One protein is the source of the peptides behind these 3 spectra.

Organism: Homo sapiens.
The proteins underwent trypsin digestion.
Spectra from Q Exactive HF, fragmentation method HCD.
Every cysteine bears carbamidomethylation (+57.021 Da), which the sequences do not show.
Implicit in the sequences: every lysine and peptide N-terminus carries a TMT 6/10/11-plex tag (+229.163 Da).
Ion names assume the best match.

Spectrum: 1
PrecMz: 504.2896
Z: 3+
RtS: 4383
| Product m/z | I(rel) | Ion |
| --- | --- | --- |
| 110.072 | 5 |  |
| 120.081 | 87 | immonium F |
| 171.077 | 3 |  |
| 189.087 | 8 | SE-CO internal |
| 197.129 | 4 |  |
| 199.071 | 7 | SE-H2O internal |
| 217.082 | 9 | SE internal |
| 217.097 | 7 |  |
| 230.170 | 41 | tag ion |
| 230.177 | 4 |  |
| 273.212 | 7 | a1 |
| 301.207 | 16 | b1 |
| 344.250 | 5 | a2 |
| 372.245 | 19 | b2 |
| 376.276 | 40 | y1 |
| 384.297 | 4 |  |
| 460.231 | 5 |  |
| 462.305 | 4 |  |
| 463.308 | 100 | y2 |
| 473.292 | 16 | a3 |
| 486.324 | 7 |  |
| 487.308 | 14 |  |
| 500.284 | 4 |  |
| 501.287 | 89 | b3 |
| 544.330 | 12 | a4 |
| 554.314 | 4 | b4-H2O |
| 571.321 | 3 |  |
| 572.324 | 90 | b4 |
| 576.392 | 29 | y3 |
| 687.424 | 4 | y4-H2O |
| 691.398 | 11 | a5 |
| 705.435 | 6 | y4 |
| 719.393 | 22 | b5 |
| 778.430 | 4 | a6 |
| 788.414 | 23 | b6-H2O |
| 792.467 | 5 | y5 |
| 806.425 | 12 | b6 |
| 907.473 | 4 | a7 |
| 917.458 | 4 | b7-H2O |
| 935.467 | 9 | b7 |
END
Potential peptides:
* AAEAFSELSK (0.99)

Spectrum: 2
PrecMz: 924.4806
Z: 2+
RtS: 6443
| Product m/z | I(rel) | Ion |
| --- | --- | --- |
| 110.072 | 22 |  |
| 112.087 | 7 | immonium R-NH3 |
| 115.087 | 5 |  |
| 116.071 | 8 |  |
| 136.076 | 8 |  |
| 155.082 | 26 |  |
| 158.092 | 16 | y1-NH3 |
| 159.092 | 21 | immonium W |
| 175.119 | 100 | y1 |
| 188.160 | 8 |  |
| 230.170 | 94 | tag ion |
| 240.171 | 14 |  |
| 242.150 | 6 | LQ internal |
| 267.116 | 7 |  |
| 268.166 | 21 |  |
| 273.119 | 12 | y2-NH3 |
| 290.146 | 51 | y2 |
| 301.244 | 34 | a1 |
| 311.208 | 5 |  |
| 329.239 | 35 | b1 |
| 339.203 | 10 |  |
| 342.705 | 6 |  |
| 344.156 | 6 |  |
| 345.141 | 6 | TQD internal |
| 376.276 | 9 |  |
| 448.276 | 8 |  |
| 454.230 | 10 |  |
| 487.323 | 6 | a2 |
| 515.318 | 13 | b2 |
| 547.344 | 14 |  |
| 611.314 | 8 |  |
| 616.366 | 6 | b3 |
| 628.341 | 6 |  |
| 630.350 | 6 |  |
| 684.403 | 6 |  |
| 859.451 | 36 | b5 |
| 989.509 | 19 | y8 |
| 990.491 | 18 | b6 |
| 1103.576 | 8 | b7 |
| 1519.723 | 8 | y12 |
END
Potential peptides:
* VWTQDMILQVDDR (0.99)

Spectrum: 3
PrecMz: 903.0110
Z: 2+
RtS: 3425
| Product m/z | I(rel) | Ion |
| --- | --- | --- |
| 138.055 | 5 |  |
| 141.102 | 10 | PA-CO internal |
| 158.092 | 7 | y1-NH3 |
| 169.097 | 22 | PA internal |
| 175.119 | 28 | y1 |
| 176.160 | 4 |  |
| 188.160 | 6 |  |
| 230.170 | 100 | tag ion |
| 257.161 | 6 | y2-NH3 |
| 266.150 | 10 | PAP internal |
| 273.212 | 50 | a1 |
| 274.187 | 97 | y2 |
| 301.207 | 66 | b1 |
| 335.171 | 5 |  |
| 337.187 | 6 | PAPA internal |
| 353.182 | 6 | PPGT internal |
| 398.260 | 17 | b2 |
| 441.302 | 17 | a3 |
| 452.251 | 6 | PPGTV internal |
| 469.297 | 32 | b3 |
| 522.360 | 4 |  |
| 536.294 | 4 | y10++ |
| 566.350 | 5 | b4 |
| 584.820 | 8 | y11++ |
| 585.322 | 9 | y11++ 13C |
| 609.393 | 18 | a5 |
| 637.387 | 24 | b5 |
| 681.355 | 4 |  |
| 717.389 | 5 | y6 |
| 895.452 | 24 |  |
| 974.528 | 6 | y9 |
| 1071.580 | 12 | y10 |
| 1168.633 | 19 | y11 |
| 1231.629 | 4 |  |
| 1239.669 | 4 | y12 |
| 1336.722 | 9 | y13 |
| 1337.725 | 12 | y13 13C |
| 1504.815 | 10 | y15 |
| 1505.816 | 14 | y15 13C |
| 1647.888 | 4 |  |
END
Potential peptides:
* APAPAPPGTVTQVDVR (0.99)

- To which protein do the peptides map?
  Epidermal growth factor receptor kinase substrate 8 (EPS8, Q12929).

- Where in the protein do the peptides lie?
  VWTQDMILQVDDR (100-112), APAPAPPGTVTQVDVR (215-230), AAEAFSELSK (290-299).

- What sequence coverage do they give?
  5% (39 of 822 residues).